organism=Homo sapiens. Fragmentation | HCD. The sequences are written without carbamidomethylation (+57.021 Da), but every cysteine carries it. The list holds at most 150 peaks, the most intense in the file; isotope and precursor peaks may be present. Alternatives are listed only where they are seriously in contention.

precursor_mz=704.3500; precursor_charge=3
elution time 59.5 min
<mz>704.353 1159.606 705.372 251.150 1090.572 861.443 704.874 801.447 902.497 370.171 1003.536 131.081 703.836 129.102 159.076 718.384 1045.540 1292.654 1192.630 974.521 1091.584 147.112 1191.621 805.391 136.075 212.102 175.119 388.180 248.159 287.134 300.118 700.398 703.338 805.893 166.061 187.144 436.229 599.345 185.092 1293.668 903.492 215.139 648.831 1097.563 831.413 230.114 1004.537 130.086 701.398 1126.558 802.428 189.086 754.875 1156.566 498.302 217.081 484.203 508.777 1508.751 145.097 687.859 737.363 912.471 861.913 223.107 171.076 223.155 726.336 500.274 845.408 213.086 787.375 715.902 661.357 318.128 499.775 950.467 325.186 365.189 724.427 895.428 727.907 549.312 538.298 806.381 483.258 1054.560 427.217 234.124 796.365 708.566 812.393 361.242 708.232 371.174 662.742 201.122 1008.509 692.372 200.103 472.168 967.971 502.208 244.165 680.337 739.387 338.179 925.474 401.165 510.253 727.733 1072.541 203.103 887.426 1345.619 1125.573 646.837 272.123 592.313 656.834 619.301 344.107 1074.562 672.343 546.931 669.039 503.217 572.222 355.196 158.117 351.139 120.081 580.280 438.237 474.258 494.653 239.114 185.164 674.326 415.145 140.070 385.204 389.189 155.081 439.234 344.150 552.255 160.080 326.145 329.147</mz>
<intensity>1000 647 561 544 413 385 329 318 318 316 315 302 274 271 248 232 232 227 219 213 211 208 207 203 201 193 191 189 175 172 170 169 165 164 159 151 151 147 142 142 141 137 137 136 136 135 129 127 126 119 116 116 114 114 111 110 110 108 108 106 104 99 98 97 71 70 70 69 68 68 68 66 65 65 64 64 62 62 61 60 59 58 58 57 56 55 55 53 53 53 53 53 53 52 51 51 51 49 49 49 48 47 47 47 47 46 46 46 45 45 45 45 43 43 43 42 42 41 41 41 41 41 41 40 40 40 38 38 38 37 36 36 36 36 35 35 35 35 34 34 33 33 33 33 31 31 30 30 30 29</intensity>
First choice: SAQTITSETTSTTTTTHITK selected as M+1
ID confidence: strong
Also possible: none in contention
Calculated monoisotopic mass: 2109.0437 Da
Share of listed intensity explained: 35%
Bonds covered: 17 of 19
Precursor neutral mass: 2110.028 Da (M+1 peak)
Assignments:
- y10, 1090.57
- y7, 801.45
- y8, 902.50
- b4-H2O, 370.17
- y9, 1003.54
- a2, 131.08
- y1-H2O, 129.10
- b2, 159.08
- y12, 1292.65
- y11 iso1, 1192.63
- y10 iso1, 1091.58
- y1, 147.11
- y11, 1191.62
- y15 2+, 805.39
- b4, 388.18
- y2, 248.16
- b3, 287.13
- internal TSE-H2O, 300.12
- y6, 700.40
- y15 2+ iso1, 805.89
- y5, 599.35
- y12 iso1, 1293.67
- y9 iso1, 1004.54
- y1-NH3, 130.09
- y6 iso1, 701.40
- y14 2+, 754.88
- y4, 498.30
- y14, 1508.75
- y17 2+, 912.47
- internal TSE, 318.13
- b5-H2O, 483.26
- y3, 361.24
- b4-H2O iso1, 371.17
- y18-NH3 2+, 967.97
- y12 2+, 646.84
- b2 iso1, 160.08